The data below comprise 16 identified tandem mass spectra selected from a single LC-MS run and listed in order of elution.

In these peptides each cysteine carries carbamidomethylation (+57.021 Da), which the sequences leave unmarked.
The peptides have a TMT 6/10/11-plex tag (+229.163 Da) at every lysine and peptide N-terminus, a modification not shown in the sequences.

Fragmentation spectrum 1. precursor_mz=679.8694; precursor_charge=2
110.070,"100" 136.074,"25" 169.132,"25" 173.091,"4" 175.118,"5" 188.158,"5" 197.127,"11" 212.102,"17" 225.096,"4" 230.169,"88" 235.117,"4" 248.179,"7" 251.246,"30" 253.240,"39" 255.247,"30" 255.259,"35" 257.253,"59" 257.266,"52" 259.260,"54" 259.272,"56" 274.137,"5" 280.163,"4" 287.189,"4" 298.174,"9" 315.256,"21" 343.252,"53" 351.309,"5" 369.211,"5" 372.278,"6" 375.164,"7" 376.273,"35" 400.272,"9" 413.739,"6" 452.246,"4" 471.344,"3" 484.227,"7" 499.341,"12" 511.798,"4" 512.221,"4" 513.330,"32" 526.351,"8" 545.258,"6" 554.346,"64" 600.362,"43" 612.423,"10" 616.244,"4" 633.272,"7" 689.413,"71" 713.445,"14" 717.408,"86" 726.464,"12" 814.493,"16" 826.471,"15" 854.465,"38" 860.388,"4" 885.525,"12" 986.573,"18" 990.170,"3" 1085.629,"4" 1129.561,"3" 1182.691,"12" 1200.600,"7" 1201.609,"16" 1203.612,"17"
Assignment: GLVLNPCNSR (0.90)
Mods: only the fixed ones
Precursor mass error: -7.1 ppm
Taxon: Mytilus galloprovincialis
Peak annotations: y1 at 175.118, tag ion at 230.169, b1 at 287.189, a2 at 372.278, b2 at 400.272, a3 at 471.344, b3 at 499.341, b4 at 612.423, y5-NH3 at 616.244, y5 at 633.272, b5 at 726.464
Further peaks fit a co-eluting peptide: LPNYHPVTATLSHK/3 at m/z 679.39, with y1 at 376.273, y2 at 513.330, b3 at 554.346, y3 at 600.362, y4 at 713.445, b4 at 717.408, y5 at 814.493, b5 at 854.465, y6 at 885.525, y7 at 986.573, y9 at 1182.691

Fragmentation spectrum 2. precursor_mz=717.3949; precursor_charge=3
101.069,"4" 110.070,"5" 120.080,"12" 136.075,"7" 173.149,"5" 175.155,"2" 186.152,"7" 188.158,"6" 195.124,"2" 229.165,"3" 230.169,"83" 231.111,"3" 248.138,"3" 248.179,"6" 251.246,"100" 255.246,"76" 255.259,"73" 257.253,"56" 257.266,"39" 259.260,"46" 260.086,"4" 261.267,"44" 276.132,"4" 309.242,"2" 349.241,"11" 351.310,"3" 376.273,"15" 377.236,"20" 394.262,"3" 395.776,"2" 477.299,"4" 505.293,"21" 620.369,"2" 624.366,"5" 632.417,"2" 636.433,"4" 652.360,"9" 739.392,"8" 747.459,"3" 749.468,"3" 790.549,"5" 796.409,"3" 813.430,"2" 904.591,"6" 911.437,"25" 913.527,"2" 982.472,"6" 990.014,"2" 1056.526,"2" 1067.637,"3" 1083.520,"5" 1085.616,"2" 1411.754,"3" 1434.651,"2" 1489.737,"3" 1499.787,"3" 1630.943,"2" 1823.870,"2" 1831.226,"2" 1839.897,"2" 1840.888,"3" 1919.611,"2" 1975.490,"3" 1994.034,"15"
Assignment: FQFSGDATYNGKK (0.99)
Mods: only the fixed ones
Precursor mass error: -6.9 ppm
Taxon: Mytilus galloprovincialis
Peak annotations: immonium Q at 101.069, immonium F at 120.080, immonium Y at 136.075, tag ion at 230.169, SGD internal at 260.086, a1 at 349.241, y1 at 376.273, b1 at 377.236, y3^2 at 395.776, a2 at 477.299, b2 at 505.293, y7^2 at 620.369, a3 at 624.366, b3 at 652.360, b4 at 739.392, y3 at 790.549, b5 at 796.409, y4 at 904.591, b6 at 911.437, b7 at 982.472, b8 at 1083.520

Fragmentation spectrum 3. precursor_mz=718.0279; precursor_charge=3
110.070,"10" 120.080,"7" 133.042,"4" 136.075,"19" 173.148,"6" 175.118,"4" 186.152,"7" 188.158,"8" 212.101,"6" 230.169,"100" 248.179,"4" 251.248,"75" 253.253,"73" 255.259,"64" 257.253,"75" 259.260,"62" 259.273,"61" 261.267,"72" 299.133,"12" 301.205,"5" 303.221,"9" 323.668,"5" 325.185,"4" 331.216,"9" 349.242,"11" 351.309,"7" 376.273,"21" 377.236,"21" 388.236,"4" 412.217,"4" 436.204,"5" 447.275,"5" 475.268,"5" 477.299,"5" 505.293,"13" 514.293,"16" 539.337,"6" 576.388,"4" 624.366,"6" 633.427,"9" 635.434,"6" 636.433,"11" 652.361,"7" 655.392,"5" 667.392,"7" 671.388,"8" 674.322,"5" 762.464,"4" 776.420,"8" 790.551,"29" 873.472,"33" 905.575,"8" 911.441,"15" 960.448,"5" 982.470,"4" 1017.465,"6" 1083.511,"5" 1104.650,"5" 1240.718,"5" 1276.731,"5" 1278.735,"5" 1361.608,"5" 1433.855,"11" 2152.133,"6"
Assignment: FHCTNAGYVPSNILSSR (0.90)
Mods: only the fixed ones
Precursor mass error: -5.4 ppm
Taxon: Mytilus galloprovincialis
Peak annotations: immonium H at 110.070, immonium F at 120.080, immonium C(cam) at 133.042, immonium Y at 136.075, y1 at 175.118, tag ion at 230.169, a1 at 349.242, b1 at 377.236, b5-H2O^2 at 436.204, b2 at 514.293, b3 at 674.322, y7 at 776.420, y8 at 873.472, b6 at 960.448, b7 at 1017.465

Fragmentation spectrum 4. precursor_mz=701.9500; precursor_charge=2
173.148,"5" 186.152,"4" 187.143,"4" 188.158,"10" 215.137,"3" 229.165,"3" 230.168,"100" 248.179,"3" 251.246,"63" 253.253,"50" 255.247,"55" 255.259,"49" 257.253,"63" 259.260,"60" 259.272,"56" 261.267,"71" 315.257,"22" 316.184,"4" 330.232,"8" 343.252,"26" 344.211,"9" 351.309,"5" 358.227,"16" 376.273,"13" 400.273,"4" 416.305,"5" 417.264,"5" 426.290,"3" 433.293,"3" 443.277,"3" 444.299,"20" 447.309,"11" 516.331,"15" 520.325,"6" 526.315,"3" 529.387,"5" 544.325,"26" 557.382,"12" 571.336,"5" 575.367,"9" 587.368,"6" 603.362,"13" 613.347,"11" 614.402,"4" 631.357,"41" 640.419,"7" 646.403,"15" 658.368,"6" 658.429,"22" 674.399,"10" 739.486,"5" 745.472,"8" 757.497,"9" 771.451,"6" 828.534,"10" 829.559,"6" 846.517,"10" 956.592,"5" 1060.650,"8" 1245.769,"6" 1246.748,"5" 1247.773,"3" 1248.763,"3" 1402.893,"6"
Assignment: LTITVAQAK (0.99)
Mods: only the fixed ones
Precursor mass error: -7.6 ppm
Peak annotations: tag ion at 230.168, a1 at 315.257, TIT internal at 316.184, b1 at 343.252, y1 at 376.273, a2 at 416.305, b2-H2O at 426.290, b2 at 444.299, y2 at 447.309, a3 at 529.387, b3 at 557.382, y3 at 575.367, b4-H2O at 640.419, y4 at 646.403, b4 at 658.429, b5-H2O at 739.486, y5 at 745.472, b5 at 757.497, b6 at 828.534, y6 at 846.517, b7 at 956.592, y8 at 1060.650, precursor at 1402.893

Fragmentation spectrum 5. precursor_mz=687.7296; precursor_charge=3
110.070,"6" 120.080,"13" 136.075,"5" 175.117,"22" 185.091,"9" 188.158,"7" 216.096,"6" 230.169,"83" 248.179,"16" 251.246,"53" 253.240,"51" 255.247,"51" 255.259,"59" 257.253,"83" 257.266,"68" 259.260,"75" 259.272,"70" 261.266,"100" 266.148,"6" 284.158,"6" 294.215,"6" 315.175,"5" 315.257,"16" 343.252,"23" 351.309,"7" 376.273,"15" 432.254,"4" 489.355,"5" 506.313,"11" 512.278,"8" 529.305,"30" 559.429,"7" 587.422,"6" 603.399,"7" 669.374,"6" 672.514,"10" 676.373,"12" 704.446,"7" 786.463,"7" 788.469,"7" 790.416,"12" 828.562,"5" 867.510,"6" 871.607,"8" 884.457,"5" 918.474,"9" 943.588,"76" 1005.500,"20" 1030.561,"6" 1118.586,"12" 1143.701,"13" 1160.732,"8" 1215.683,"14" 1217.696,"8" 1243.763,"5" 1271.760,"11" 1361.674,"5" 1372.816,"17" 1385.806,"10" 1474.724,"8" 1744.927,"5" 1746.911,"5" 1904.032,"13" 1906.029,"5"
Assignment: KLQDISQNFPSVAR (0.99)
Mods: only the fixed ones
Precursor mass error: -5.5 ppm
Taxon: Mytilus galloprovincialis
Peak annotations: immonium F at 120.080, y1 at 175.117, tag ion at 230.169, PSV-H2O internal at 266.148, PSV internal at 284.158, b1^2 at 294.215, y4 at 432.254, y5-NH3 at 512.278, y5 at 529.305, a1 at 559.429, b1 at 587.422, a2 at 672.514, y6 at 676.373, y7 at 790.416, b3 at 828.562, y8 at 918.474, b4 at 943.588, y9 at 1005.500, y10 at 1118.586, b6 at 1143.701, a7 at 1243.763, b7 at 1271.760, y12 at 1361.674, b8 at 1385.806

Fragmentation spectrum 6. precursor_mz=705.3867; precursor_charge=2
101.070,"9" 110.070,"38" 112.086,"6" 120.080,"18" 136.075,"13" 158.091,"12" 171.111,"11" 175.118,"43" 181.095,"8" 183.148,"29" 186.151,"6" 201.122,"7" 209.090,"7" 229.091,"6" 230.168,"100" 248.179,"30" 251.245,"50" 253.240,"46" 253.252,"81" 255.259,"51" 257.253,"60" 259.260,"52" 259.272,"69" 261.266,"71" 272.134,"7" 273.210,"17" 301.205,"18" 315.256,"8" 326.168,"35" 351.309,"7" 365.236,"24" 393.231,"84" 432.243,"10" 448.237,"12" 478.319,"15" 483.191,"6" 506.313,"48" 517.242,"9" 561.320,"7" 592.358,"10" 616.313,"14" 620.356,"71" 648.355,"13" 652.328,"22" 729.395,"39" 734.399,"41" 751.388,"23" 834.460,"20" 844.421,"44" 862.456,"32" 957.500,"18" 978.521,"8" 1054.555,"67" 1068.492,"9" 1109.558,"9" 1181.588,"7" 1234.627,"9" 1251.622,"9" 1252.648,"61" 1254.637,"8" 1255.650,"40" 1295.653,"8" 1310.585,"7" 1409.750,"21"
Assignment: AMYGVLSGNLR (0.90)
Mods: only the fixed ones
Precursor mass error: -7.9 ppm
Taxon: Mytilus galloprovincialis
Peak annotations: immonium R-NH3 at 112.086, immonium Y at 136.075, y1-NH3 at 158.091, y1 at 175.118, tag ion at 230.168, a1 at 273.210, b1 at 301.205, b2 at 432.243, b4 at 652.328, b5 at 751.388, y9 at 978.521, y10 at 1109.558
Further peaks fit a co-eluting peptide: YINNQPTPIDIVNNNR/3 at m/z 705.37, with b2 at 506.313, y4 at 517.242, y5 at 616.313, b3 at 620.356, y6 at 729.395, b4 at 734.399, y7 at 844.421, b5 at 862.456, y8 at 957.500, y9 at 1054.555, y11 at 1252.648

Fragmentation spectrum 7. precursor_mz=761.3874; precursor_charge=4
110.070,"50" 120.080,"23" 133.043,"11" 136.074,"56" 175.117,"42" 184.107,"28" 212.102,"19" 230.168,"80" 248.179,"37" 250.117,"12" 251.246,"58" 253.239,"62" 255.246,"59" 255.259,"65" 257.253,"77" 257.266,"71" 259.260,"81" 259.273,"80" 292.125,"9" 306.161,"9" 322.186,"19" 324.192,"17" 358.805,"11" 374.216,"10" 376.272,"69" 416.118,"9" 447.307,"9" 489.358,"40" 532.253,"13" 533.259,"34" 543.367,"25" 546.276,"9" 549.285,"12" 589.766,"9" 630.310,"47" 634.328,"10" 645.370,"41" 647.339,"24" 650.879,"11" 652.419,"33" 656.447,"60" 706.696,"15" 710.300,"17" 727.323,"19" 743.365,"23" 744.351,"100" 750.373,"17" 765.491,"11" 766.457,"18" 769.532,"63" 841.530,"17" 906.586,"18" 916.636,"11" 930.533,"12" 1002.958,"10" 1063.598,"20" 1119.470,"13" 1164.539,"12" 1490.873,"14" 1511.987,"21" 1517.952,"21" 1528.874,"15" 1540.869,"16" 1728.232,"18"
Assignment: TIVLLHCGECSASENVNYNYLK (0.90)
Mods: only the fixed ones
Precursor mass error: -5.0 ppm
Taxon: Mytilus galloprovincialis
Peak annotations: immonium H at 110.070, immonium C(cam) at 133.043, immonium Y at 136.074, tag ion at 230.168, y1 at 376.272, y2 at 489.358, b3 at 543.367, y3 at 652.419, b4 at 656.447, b11^2 at 750.373, y4 at 766.457, b5 at 769.532, b6 at 906.586

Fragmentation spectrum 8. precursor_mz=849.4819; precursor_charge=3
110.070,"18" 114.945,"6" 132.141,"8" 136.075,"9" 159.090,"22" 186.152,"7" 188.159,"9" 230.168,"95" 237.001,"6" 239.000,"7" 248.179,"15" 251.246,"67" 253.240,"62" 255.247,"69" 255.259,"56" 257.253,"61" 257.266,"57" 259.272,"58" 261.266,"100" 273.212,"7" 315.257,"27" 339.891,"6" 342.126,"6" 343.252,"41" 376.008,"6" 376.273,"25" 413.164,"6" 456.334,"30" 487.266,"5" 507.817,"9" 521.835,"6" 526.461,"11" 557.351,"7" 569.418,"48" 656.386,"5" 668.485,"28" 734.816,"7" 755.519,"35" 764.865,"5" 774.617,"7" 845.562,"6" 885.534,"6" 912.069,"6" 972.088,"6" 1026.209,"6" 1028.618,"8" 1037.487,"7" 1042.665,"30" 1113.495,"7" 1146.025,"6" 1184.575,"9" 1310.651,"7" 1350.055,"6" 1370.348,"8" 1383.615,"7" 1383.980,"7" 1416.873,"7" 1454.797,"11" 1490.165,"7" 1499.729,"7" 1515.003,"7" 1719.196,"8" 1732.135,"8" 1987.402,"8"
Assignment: IILVSWSPDEAPM[Oxidation]KEK (0.90)
Mods: oxidation on M13
Precursor mass error: -7.7 ppm
Peak annotations: immonium W at 159.090, tag ion at 230.168, a1 at 315.257, PDE internal at 342.126, b1 at 343.252, y1 at 376.273, PDEA internal at 413.164, b2 at 456.334, b3 at 569.418, b4 at 668.485, b5 at 755.519, b7 at 1028.618, y5-CH4SO at 1042.665

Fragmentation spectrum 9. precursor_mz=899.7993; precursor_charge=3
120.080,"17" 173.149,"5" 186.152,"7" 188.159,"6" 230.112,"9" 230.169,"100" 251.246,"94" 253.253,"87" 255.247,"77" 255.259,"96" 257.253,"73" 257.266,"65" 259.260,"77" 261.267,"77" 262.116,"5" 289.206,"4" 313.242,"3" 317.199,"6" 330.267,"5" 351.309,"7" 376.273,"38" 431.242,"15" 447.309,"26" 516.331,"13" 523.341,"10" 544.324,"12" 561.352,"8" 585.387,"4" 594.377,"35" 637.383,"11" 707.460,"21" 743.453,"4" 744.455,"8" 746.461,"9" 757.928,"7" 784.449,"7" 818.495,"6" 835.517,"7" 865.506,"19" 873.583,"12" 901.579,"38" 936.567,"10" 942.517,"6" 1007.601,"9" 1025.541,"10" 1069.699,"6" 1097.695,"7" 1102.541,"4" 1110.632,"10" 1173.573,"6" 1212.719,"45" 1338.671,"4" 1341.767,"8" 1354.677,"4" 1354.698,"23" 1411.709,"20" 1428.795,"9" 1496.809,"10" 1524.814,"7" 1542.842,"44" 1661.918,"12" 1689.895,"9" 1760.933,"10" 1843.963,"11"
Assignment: YKDCLTDGLACGTFNFK (0.90)
Mods: only the fixed ones
Precursor mass error: -5.6 ppm
Taxon: Mytilus galloprovincialis
Peak annotations: immonium F at 120.080, tag ion at 230.169, y1 at 376.273, y2 at 523.341, y3 at 637.383, y4 at 784.449, b3 at 865.506, y6 at 942.517, b4 at 1025.541, y7 at 1102.541, y8 at 1173.573, b7 at 1354.698, b8 at 1411.709, a9 at 1496.809, b9 at 1524.814
Further peaks fit a co-eluting peptide: SNIKPVDESNFATQLFAK/3 at m/z 899.51, with b2 at 431.242, y2 at 447.309, b3 at 544.324, y3 at 594.377, y4 at 707.460, y5 at 835.517, b4 at 901.579, y6 at 936.567, y7 at 1007.601, b6 at 1097.695, b7 at 1212.719, b8 at 1341.767, b9 at 1428.795, b10 at 1542.842

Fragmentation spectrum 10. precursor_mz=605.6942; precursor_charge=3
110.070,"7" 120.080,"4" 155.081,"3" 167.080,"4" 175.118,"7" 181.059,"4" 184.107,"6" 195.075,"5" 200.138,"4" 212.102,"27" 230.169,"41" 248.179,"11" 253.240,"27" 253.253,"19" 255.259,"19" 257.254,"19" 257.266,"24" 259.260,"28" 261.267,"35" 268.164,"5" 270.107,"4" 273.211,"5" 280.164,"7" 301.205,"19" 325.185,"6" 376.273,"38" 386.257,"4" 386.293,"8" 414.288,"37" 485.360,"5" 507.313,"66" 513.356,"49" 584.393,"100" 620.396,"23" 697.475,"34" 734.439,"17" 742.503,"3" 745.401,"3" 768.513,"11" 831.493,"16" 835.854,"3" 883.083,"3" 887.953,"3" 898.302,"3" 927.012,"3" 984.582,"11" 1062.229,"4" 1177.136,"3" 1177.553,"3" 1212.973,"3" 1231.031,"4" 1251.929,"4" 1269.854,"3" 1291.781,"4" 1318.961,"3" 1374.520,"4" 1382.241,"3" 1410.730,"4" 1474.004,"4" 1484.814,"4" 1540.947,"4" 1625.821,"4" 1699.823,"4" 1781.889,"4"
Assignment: AIVALATDPNIMK (0.99)
Mods: only the fixed ones
Precursor mass error: -7.4 ppm
Peak annotations: PN-CO internal at 184.107, PN internal at 212.102, tag ion at 230.169, a1 at 273.211, b1 at 301.205, PNI internal at 325.185, y1 at 376.273, a2 at 386.293, b2 at 414.288, a3 at 485.360, y2 at 507.313, b3 at 513.356, b4 at 584.393, y3 at 620.396, b5 at 697.475, y4 at 734.439, b6 at 768.513, y5 at 831.493, b8 at 984.582

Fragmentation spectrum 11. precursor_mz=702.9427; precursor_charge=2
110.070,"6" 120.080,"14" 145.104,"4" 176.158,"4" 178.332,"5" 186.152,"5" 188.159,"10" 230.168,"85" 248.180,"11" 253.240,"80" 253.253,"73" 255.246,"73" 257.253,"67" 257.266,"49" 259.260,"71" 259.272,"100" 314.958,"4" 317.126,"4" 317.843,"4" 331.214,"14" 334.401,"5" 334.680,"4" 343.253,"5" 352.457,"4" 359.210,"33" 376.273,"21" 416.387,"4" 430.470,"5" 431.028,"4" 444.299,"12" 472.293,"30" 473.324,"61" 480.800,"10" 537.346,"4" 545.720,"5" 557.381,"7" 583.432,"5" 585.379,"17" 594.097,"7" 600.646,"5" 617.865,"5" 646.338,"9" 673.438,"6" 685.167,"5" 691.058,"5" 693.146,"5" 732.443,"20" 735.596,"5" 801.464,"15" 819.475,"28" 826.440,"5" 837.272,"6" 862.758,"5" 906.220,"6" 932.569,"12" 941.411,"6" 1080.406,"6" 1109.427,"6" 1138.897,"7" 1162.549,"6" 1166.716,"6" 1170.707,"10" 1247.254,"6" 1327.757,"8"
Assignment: ELLFSLPK (0.99)
Mods: only the fixed ones
Precursor mass error: -6.1 ppm
Taxon: Mytilus galloprovincialis
Peak annotations: immonium F at 120.080, tag ion at 230.168, a1 at 331.214, b1 at 359.210, y1 at 376.273, a2 at 444.299, b2 at 472.293, y2 at 473.324, a3 at 557.381, b3 at 585.379, y4 at 673.438, b4 at 732.443, b5-H2O at 801.464, b5 at 819.475

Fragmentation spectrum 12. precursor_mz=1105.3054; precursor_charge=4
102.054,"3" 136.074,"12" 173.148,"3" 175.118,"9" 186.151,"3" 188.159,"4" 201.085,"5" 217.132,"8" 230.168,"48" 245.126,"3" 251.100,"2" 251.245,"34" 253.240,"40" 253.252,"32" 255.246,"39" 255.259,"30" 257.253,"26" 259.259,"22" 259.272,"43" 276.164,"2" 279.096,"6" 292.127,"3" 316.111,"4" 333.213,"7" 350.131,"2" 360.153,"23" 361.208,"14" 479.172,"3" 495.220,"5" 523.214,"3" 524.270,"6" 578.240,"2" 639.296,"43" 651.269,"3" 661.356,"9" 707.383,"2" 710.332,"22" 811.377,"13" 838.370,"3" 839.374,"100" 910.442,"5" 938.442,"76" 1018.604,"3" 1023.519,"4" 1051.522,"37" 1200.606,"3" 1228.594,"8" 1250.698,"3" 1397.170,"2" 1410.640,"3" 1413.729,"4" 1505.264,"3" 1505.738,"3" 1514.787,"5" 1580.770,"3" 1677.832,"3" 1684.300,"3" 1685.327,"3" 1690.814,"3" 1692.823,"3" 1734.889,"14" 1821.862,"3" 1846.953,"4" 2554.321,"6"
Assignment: MYDAEVIPFDYQYGKYELGYTYTMKGQTVTR (0.90)
Mods: only the fixed ones
Precursor mass error: -7.6 ppm
Taxon: Mytilus galloprovincialis
Peak annotations: immonium E at 102.054, immonium Y at 136.074, y1 at 175.118, AE internal at 201.085, PF-CO internal at 217.132, tag ion at 230.168, PF internal at 245.126, YD-CO internal at 251.100, y2 at 276.164, YD internal at 279.096, YQ internal at 292.127, DAE internal at 316.111, a1 at 333.213, YDA internal at 350.131, PFD internal at 360.153, b1 at 361.208, YDAE internal at 479.172, PFDY internal at 523.214, b2 at 524.270, b3 at 639.296, PFDYQ internal at 651.269, y6 at 661.356, y10^2 at 707.383, b4 at 710.332, a5 at 811.377, b5 at 839.374, a6 at 910.442, b6 at 938.442, y7 at 1018.604, b7 at 1051.522, y9 at 1250.698, y13 at 1734.889

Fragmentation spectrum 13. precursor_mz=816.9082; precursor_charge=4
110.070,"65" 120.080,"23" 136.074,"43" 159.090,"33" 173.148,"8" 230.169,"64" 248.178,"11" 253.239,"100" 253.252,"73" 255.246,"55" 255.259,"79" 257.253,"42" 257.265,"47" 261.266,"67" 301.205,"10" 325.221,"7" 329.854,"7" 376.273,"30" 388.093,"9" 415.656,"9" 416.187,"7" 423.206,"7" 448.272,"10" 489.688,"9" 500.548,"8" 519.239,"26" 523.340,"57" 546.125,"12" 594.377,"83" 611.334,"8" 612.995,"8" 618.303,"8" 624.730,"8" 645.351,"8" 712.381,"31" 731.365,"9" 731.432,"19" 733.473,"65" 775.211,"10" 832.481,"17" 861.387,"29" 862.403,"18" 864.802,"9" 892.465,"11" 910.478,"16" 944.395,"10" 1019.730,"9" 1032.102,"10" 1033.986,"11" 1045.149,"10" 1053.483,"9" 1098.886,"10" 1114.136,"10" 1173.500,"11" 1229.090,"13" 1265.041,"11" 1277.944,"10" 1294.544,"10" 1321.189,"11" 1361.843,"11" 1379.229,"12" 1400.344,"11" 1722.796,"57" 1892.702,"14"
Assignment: ECVQDMEKEDWLTFYTHAFK (0.90)
Mods: only the fixed ones
Precursor mass error: -6.2 ppm
Taxon: Mytilus galloprovincialis
Peak annotations: immonium H at 110.070, immonium F at 120.080, immonium Y at 136.074, immonium W at 159.090, tag ion at 230.169, y1 at 376.273, b2 at 519.239, y2 at 523.340, y3 at 594.377, b3 at 618.303, y4 at 731.432, y5 at 832.481, b5 at 861.387, b13-NH3^2 at 1053.483, b10 at 1722.796

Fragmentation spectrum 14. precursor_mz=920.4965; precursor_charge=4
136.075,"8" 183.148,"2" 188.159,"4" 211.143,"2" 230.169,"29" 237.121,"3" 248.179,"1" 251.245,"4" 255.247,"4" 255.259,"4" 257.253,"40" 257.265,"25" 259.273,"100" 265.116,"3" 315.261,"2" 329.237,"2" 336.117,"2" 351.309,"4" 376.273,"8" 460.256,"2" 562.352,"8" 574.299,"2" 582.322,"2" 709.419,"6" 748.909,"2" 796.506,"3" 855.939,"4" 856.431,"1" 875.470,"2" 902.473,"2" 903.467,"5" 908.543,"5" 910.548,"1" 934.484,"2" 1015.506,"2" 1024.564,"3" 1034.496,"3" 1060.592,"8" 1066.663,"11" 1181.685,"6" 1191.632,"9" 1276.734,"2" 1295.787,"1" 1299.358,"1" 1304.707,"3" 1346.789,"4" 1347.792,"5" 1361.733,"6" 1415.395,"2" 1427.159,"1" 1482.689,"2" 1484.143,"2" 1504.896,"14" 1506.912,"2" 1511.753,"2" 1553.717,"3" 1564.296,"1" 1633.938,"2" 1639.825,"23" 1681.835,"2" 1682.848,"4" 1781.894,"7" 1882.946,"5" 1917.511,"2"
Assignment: TENKEMIGYDAATYEPLLDKFWK (0.99)
Mods: only the fixed ones
Precursor mass error: -7.0 ppm
Peak annotations: immonium Y at 136.075, tag ion at 230.169, GYD internal at 336.117, y1 at 376.273, b2 at 460.256, y2 at 562.352, b3 at 574.299, y3 at 709.419, PLLDK internal at 796.506, b11^2 at 855.939, b5 at 1060.592, y4 at 1066.663, y5 at 1181.685, b6 at 1191.632, b7 at 1304.707, b8 at 1361.733, y8 at 1504.896, y9 at 1633.938, b10 at 1639.825, b12 at 1781.894, b13 at 1882.946

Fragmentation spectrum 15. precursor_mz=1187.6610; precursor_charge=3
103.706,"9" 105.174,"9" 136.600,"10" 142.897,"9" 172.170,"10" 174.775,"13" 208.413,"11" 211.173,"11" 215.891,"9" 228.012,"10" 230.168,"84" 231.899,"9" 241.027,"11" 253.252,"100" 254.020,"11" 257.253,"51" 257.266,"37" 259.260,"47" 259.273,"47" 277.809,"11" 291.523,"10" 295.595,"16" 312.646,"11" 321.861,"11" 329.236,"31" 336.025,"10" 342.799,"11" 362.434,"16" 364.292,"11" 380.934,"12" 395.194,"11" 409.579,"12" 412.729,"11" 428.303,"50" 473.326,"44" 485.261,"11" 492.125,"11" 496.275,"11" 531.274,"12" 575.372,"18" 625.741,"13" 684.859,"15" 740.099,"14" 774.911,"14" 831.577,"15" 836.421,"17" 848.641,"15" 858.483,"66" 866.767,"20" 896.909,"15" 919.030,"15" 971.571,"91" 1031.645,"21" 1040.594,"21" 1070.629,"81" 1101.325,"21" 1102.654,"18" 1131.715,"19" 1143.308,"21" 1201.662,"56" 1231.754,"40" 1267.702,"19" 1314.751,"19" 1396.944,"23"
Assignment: VVFGPELVMLGPDEQFTQLSLSGGKPK (0.90)
Mods: only the fixed ones
Precursor mass error: -9.0 ppm
Taxon: Mytilus galloprovincialis
Peak annotations: tag ion at 230.168, b1 at 329.236, b2 at 428.303, y2 at 473.326, b3 at 575.372, b6 at 858.483, b7 at 971.571, y6 at 1031.645, b8 at 1070.629, b9 at 1201.662, y8 at 1231.754, b10 at 1314.751

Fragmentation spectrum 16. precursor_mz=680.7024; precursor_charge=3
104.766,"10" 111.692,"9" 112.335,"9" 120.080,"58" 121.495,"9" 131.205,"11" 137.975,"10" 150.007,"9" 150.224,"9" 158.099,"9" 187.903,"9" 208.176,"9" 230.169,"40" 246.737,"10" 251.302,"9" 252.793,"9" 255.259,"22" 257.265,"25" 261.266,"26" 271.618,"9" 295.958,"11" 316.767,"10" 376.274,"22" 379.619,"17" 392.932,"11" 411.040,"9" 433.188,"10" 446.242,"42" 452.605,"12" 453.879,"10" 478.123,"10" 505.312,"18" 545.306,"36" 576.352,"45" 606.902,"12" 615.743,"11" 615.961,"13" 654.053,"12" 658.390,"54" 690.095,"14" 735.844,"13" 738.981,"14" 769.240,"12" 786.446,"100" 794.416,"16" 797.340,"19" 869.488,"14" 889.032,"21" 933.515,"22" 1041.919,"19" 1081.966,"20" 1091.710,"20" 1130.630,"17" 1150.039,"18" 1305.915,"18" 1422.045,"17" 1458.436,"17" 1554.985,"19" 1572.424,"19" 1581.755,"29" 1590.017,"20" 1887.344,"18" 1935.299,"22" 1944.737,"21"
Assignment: TDVLQFLAESMAEK (0.99)
Mods: only the fixed ones
Precursor mass error: -7.9 ppm
Taxon: Mytilus galloprovincialis
Peak annotations: immonium F at 120.080, tag ion at 230.169, y1 at 376.274, b2 at 446.242, y2 at 505.312, b3 at 545.306, y3 at 576.352, b4 at 658.390, b5 at 786.446, y5 at 794.416, b6 at 933.515

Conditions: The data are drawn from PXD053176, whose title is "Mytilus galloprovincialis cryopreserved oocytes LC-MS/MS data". The sample is from Mytilus galloprovincialis. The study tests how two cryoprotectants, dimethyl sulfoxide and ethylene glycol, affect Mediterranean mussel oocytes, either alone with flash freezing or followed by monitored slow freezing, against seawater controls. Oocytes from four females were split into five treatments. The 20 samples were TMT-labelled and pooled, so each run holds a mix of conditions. Conditions of this sample: material: oocytes; multiplexed conditions: seawater control, DMSO 1.5 M, ethylene glycol 1.5 M, each cryoprotectant with flash freezing or monitored slow freezing; fraction: 7. The peptides come from proteins digested with trypsin. What were the spectra measured on? LTQ Orbitrap Elite.